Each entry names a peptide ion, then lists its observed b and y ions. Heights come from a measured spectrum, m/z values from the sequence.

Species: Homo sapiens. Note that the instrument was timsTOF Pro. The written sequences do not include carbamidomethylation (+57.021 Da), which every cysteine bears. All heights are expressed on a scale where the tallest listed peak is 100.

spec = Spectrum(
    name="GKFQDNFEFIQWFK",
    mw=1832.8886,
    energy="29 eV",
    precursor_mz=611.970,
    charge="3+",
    m_z=np.array([294.181, 333.192, 361.205, 461.251, 480.261, 483.719, 576.278, 608.319, 687.330, 690.321, 721.403, 837.389, 868.472, 966.432, 997.514, 1113.500, 1354.643]),
    h=np.array([46, 61, 35, 29, 56, 37, 47, 56, 33, 51, 50, 29, 100, 56, 61, 18, 17]),
    assignment=["y(2)", "b(3)", "y(5)++", "b(4)", "y(3)", "b(8)++", "b(5)", "y(4)", "y(10)++", "b(6)", "y(5)", "b(7)", "y(6)", "b(8)", "y(7)", "b(9)", "b(11)"]
)

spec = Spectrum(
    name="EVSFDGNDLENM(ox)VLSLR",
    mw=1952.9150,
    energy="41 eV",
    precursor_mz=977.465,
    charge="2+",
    m_z=np.array([288.203, 316.150, 375.235, 463.219, 488.319, 578.246, 587.388, 635.267, 734.423, 848.466, 864.337, 977.421, 977.508, 1090.593, 1205.620, 1220.507, 1491.711]),
    h=np.array([96, 82, 48, 51, 97, 100, 26, 66, 29, 55, 66, 43, 96, 34, 52, 16, 14]),
    assignment=["y(2)", "b(3)", "y(3)", "b(4)", "y(4)", "b(5)", "y(5)", "b(6)", "y(6)", "y(7)", "b(8)", "b(9)", "y(8)", "y(9)", "y(10)", "b(11)", "y(13)"]
)

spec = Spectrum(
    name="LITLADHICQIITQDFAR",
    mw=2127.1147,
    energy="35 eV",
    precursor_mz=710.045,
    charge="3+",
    m_z=np.array([227.175, 318.659, 393.224, 425.725, 439.261, 508.251, 512.344, 519.276, 583.305, 627.371, 636.310, 737.358, 751.383, 764.430, 808.896, 844.415, 850.442, 877.514, 900.957, 951.481, 963.526, 1008.023, 1037.545, 1165.603, 1251.615, 1278.688]),
    h=np.array([100, 72, 40, 42, 28, 73, 48, 36, 82, 33, 53, 67, 25, 19, 41, 41, 40, 19, 31, 78, 33, 90, 31, 8, 10, 9]),
    assignment=["b(2)", "y(5)++", "y(3)", "y(7)++", "b(8)++", "y(4)", "b(5)", "b(9)++", "b(10)++", "b(6)", "y(5)", "y(6)", "y(12)++", "b(7)", "y(13)++", "y(14)++", "y(7)", "b(8)", "y(15)++", "y(16)++", "y(8)", "y(17)++", "b(9)", "b(10)", "y(10)", "b(11)"]
)

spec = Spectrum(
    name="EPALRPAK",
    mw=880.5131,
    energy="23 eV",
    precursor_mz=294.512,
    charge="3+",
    m_z=np.array([298.140, 315.203, 411.224, 471.304, 584.388]),
    h=np.array([71, 64, 45, 82, 100]),
    assignment=["b(3)", "y(3)", "b(4)", "y(4)", "y(5)"]
)

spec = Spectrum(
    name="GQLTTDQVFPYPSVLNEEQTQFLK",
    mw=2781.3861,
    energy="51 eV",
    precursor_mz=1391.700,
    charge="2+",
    m_z=np.array([400.219, 501.267, 535.324, 636.372, 764.430, 843.421, 893.473, 990.489, 1136.558, 1249.642, 1250.605, 1435.743, 1532.796]),
    h=np.array([29, 69, 71, 87, 16, 100, 49, 77, 16, 36, 91, 40, 13]),
    assignment=["b(4)", "b(5)", "y(4)", "y(5)", "y(6)", "b(8)", "y(7)", "b(9)", "y(9)", "y(10)", "b(11)", "y(12)", "y(13)"]
)

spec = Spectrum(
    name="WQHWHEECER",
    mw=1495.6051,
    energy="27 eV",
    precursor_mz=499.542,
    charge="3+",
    m_z=np.array([315.145, 430.172, 452.204, 464.192, 523.211, 591.741, 593.235, 722.277, 775.342, 859.336, 1045.416]),
    h=np.array([13, 54, 12, 55, 35, 52, 100, 90, 6, 28, 30]),
    assignment=["b(2)", "y(6)++", "b(3)", "y(3)", "y(7)++", "y(8)++", "y(4)", "y(5)", "b(5)", "y(6)", "y(7)"]
)

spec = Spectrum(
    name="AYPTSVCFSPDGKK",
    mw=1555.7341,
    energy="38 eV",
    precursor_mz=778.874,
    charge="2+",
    m_z=np.array([235.108, 275.208, 332.160, 332.229, 433.208, 447.256, 520.240, 544.309, 619.309, 631.341, 778.409, 779.339, 938.440, 1037.508, 1124.541, 1225.519, 1225.588, 1322.641]),
    h=np.array([57, 39, 46, 100, 46, 47, 33, 37, 30, 23, 51, 28, 81, 33, 58, 41, 49, 19]),
    assignment=["b(2)", "y(2)", "b(3)", "y(3)", "b(4)", "y(4)", "b(5)", "y(5)", "b(6)", "y(6)", "y(7)", "b(7)", "y(8)", "y(9)", "y(10)", "b(11)", "y(11)", "y(12)"]
)

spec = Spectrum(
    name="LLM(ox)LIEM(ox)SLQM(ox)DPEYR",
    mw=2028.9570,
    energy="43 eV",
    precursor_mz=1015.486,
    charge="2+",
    m_z=np.array([338.182, 374.211, 487.295, 564.278, 600.379, 679.305, 729.422, 826.340, 954.399, 963.489, 1076.573, 1154.515, 1204.632, 1301.550, 1351.667, 1430.593, 1543.677]),
    h=np.array([96, 74, 36, 96, 64, 33, 69, 67, 100, 47, 67, 64, 14, 14, 67, 33, 14]),
    assignment=["y(2)", "b(3)", "b(4)", "y(4)", "b(5)", "y(5)", "b(6)", "y(6)", "y(7)", "b(8)", "b(9)", "y(9)", "b(10)", "y(10)", "b(11)", "y(11)", "y(12)"]
)